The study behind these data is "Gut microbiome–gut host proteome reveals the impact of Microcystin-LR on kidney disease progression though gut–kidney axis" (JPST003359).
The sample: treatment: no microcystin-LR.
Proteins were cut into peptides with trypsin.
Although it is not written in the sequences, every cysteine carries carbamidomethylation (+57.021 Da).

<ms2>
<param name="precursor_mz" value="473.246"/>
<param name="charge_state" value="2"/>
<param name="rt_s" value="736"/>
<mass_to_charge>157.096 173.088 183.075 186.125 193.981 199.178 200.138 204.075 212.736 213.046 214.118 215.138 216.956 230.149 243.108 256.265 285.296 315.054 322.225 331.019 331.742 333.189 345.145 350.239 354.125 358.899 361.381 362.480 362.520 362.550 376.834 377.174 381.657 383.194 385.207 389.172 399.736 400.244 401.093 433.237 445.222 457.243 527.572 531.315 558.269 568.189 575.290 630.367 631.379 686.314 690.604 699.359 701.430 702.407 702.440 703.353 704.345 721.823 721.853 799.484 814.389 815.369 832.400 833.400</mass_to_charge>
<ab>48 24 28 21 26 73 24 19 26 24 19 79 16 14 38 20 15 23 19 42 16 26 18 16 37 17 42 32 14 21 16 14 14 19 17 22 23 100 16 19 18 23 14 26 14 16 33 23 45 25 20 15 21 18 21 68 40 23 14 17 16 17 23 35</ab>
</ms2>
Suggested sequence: LEQNQWK
Match confidence: very strong, 99%
Calculated monoisotopic mass: 944.4716 Da | Share of listed intensity explained: 20% | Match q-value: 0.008 | Precursor neutral mass: 944.477 Da
Interpreted peaks: a(2) (215.138); y(2) (333.189); y(4)-NH3 (558.269); y(4) (575.290); y(5)-NH3 (686.314); y(5) (703.353); y(5) iso1 (704.345); y(6)-H2O (814.389); y(6)-NH3 (815.369); y(6) (832.400)